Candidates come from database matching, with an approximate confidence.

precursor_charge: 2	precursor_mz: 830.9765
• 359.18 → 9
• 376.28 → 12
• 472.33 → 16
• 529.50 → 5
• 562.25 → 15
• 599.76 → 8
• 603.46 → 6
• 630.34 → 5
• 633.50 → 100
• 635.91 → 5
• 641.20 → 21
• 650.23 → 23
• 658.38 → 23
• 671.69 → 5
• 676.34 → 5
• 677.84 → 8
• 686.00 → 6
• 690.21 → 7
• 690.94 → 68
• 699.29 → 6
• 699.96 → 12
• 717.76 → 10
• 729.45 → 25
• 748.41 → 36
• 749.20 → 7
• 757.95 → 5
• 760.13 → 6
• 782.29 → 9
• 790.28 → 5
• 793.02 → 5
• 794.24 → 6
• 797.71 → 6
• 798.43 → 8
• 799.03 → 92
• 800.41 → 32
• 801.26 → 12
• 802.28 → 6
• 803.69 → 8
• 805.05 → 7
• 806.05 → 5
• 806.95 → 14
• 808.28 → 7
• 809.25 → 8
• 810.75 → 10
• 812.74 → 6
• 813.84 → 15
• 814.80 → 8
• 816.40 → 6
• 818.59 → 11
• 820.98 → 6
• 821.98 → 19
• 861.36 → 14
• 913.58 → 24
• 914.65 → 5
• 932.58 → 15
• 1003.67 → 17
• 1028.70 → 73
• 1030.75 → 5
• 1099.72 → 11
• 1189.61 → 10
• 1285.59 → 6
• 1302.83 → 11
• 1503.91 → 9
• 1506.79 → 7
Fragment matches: b1 = 359.18, y1 = 376.28, b2 = 472.33, y2 = 562.25, a3 = 630.34, y3 = 633.50, b3 = 658.38, b4 = 729.45, y4 = 748.41, b5 = 800.41, b5 M+1 = 801.26, parent-H2O++ = 821.98, y5 = 861.36, b6 = 913.58, y6 = 932.58, y7 = 1003.67, b7 = 1028.70, b8 = 1099.72, y8 = 1189.61, b9 = 1285.59, y9 = 1302.83
Likeliest peptide: [+229.1629]-ELWAALN[+0.9840]AWK[+229.1629]
Estimated probability: 99%
Mods: a TMT 6/10/11-plex tag on the N-terminus, deamidation on N7 and a TMT 6/10/11-plex tag on K10
Mass error: -0.3 ppm
Protein: Grancalcin (GCA, P28676)
Taxon: Homo sapiens
Neutral mass: 1659.938 Da
Order not fixed by the main ion series: none

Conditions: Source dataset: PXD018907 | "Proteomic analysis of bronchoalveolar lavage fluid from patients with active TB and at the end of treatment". The analysed material came from Homo sapiens. Conditions of this sample: material: bronchoalveolar lavage fluid supernatant; mixed groups: active TB pretreatment and end of treatment in one TMT set; extract: albumin and IgG depleted, C18 StageTip fractionated peptides; fraction: fraction 7. Protease: trypsin. Fragmentation was carried out by CID, with Orbitrap Fusion Lumos as the instrument. Fragment tolerance: 0.5 m/z.